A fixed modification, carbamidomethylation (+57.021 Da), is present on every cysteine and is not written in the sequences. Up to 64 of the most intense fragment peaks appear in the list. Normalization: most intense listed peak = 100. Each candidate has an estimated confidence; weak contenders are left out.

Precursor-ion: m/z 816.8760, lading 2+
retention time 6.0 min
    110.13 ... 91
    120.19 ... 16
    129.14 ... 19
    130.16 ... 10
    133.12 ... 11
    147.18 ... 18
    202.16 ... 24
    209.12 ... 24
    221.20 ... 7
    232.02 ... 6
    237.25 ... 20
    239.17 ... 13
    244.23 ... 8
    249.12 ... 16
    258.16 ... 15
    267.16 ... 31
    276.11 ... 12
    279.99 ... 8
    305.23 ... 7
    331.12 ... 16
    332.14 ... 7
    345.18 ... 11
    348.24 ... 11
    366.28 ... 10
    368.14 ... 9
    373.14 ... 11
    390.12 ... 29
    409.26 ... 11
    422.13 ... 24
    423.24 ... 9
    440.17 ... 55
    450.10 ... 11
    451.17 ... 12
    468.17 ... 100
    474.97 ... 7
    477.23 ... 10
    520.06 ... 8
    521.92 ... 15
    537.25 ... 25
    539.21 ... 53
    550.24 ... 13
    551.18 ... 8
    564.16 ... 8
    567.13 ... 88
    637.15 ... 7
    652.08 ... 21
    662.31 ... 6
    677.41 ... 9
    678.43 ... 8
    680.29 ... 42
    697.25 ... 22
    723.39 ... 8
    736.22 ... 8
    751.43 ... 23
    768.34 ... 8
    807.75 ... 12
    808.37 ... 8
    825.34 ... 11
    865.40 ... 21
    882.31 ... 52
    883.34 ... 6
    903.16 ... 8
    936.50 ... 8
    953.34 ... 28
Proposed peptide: SNEHVLAGGACFNEK
Probability: 99%
Modifications: only the fixed ones | Elemental formula: C68H105N21O24S | Calculated monoisotopic mass: 1631.7362 Da | Explained intensity: 72% | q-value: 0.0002 | Measured neutral mass: 1631.737 Da | Stretches of unproven order: S1-N2
Identified fragments:
y1 147.18
y2 276.11
y3 390.12
y4 537.25
y5 697.25
y6 768.34
y7 825.34
y8 882.31
y9 953.34
y9++ 477.23
y12++ 652.08
b2 202.16
b3 331.12
b4 468.17
b5 567.13
b6 680.29
b7 751.43
b9 865.40
b10 936.50
y1-H2O 129.14
y2-H2O 258.16
y3-NH3 373.14
b4-H2O 450.10
b4-NH3 451.17
b5-NH3 550.24
b6-H2O 662.31
a4 440.17
a5 539.21
a7 723.39
precursor-H2O++ 807.75
H immonium 110.13
F immonium 120.19
y8 iso1 883.34

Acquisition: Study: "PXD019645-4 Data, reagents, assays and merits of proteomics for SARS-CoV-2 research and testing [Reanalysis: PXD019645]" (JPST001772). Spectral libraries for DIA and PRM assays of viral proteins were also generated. Enzyme used for proteolysis: trypsin. Mass spectrometer used: Orbitrap Fusion Lumos. MS2 resolution: low (0.5 m/z tolerance).